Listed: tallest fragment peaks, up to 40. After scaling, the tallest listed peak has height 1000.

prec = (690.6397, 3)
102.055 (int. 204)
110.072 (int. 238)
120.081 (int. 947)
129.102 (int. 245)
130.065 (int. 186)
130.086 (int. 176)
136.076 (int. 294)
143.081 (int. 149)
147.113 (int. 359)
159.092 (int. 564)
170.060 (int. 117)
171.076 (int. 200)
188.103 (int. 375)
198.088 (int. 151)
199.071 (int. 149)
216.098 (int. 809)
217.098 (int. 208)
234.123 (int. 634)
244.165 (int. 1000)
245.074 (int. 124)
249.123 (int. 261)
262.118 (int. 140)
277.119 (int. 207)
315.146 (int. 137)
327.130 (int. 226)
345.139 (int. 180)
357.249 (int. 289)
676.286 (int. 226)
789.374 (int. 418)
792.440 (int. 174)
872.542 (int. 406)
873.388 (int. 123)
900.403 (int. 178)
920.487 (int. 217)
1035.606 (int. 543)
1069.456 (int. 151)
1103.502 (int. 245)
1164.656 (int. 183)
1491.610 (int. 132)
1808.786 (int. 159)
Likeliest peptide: NFAFVHMNNSDEAM[+15.9949]DAIK
P(correct): 0.35
Could also be: NFAFVHM[+15.9949]NNSDEAMDAIK 0.20; something else 0.45
Peak identities, taking the likeliest candidate:
102.055 (int. 204) [imm. E]
110.072 (int. 238) [imm. H]
120.081 (int. 947) [imm. F]
129.102 (int. 245) [y1-H2O+]
130.065 (int. 186) [?]
130.086 (int. 176) [y1-NH3+]
136.076 (int. 294) [?]
143.081 (int. 149) [?]
147.113 (int. 359) [y1+]
159.092 (int. 564) [?]
170.060 (int. 117) [?]
171.076 (int. 200) [?]
188.103 (int. 375) [?]
198.088 (int. 151) [?]
199.071 (int. 149) [?]
216.098 (int. 809) [?]
217.098 (int. 208) [?]
234.123 (int. 634) [a2+]
244.165 (int. 1000) [?]
245.074 (int. 124) [?]
249.123 (int. 261) [?]
262.118 (int. 140) [b2+]
277.119 (int. 207) [?]
315.146 (int. 137) [b3-H2O+]
327.130 (int. 226) [?]
345.139 (int. 180) [?]
357.249 (int. 289) [?]
676.286 (int. 226) [?]
789.374 (int. 418) [?]
792.440 (int. 174) [?]
872.542 (int. 406) [?]
873.388 (int. 123) [?]
900.403 (int. 178) [?]
920.487 (int. 217) [?]
1035.606 (int. 543) [?]
1069.456 (int. 151) [?]
1103.502 (int. 245) [?]
1164.656 (int. 183) [?]
1491.610 (int. 132) [y13+]
1808.786 (int. 159) [y16+]

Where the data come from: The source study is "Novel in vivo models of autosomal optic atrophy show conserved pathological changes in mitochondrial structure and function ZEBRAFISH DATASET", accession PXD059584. The sample originates from Danio rerio. Cleavage enzyme: trypsin. Instrument used: Q Exactive. Note that fragments of known charge are reported as if singly charged.